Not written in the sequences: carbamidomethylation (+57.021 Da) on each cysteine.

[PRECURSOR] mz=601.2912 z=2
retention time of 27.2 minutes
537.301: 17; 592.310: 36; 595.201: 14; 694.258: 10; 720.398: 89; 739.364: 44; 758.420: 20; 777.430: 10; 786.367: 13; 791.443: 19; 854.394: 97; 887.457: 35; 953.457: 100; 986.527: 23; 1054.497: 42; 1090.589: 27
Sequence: FTVDSDNYIK (0.99)
Chemical formula: C54H80N12O19; Calculated monoisotopic mass: 1200.5663 Da; Matched intensity: 50%; Backbone bonds with an ion: 5 of 9; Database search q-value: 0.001; Residues the ladder does not order: S5-D6, N7-K10
Peak annotations: 537.301 [y(4)], 739.364 [y(6)], 854.394 [y(7)], 953.457 [y(8)], 1054.497 [y(9)]

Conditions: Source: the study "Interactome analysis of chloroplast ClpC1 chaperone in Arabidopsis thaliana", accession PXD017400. The sample derives from Arabidopsis thaliana. Experimental condition: material: rosette leaf, StrepTactin affinity eluate. Protease: trypsin. Spectra from Q Exactive.